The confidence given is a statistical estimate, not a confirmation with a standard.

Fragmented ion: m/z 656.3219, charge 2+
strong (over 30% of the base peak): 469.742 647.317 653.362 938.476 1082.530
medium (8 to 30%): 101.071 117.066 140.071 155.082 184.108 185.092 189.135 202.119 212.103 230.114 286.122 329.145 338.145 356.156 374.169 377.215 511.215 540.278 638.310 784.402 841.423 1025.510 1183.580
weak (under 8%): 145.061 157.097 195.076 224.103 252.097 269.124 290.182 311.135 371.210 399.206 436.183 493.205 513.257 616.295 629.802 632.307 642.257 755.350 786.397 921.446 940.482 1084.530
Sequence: QTGSPGMIYSTR[+14.0157] (confidence 90%)
Modified residues: methylation on R12; Formula: C55H90N16O19S; Theoretical neutral mass: 1310.6289 Da; Mass error: +0.3 ppm; Share of listed intensity explained: 85%; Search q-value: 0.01
Identified fragments:
| m/z | ion |
|---|---|
| 938.48 | y8 |
| 647.32 | precursor-H2O++ |
| 1082.53 | y10 |
| 469.74 | y8++ |
| 653.36 | y5 |
| 540.28 | y4 |
| 841.42 | y7 |
| 117.07 | int GS-CO |
| 230.11 | b2 |
| 356.16 | b4-H2O |
| 784.40 | y6 |
| 511.22 | b6-NH3 |
| 185.09 | int SP |
| 212.10 | b2-H2O |
| 202.12 | a2 |
| 374.17 | b4 |
| 377.22 | y3 |
| 101.07 | a1 |
| 286.12 | int PGM |
| 1025.51 | y9 |
| 155.08 | int PG |
| 189.14 | y1 |
| 1183.58 | y11 |
| 145.06 | int GS |
| 399.21 | int PGMI |
| 157.10 | int SP-CO |
| 269.12 | b3-H2O |
| 513.26 | y9++ |
| 290.18 | y2 |
| 642.26 | b7-NH3 |
| 921.45 | y8-NH3 |

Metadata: Sample origin: Mus musculus. Sample conditions: material: brain. Protease used: trypsin. The experiment used Q Exactive as its mass spectrometer.